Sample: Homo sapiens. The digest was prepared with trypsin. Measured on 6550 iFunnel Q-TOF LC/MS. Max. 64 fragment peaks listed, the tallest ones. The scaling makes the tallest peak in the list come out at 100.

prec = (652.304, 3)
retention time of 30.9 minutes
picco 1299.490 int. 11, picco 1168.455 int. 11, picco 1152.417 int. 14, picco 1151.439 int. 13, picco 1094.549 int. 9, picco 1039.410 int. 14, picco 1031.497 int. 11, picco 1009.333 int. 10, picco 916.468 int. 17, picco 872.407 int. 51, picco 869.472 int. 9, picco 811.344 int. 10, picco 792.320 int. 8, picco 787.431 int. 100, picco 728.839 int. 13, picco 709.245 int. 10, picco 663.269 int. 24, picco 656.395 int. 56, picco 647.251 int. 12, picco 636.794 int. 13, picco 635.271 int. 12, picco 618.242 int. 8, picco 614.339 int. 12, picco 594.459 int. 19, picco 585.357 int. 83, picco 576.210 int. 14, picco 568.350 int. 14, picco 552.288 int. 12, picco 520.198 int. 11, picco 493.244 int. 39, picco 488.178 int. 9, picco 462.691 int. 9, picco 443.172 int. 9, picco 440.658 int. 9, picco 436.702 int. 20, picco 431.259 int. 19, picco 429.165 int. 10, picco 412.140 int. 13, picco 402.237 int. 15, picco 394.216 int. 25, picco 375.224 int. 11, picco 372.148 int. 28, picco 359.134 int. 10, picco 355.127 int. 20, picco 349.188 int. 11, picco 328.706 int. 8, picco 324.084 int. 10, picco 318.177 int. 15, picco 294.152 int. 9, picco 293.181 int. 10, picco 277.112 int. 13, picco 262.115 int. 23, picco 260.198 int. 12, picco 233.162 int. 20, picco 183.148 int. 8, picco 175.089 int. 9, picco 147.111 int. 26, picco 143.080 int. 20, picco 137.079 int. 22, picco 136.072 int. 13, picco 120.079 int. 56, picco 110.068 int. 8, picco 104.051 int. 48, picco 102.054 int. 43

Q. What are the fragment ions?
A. 147.111 y1 +K; 375.224 y3 +EV; 585.357 y5 +PI; 293.181 y5(2+); 656.395 y6 +A; 328.706 y6(2+); 787.431 y7 +M; 394.216 y7(2+); 916.468 y8 +E; 1031.497 y9 +D; 143.080 b2 +AA; 372.148 b4 +ND; 663.269 b7 +AGY; 1039.410 b10 +FND; 1168.455 b11 +E; 1299.490 b12 +M; 355.127 b4-NH3; 792.320 b8-H2O; 1151.439 b11-NH3; 635.271 a7; 262.115 int(FN); 102.054 immonium E; 104.051 immonium M; 120.079 immonium F; 136.072 immonium Y

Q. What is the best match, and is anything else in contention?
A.
1) AANDAGYFNDEMAPIEVK, 90%

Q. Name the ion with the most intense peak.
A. That's y7 at m/z 787.431, in other words the last 7 residues (MAPIEVK), charge 1+.

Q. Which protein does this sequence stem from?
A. 3-ketoacyl-CoA thiolase, mitochondrial (ACAA2, P42765), residues 192 to 209.

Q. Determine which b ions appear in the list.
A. b2, b4, b7, b10, b11 and b12.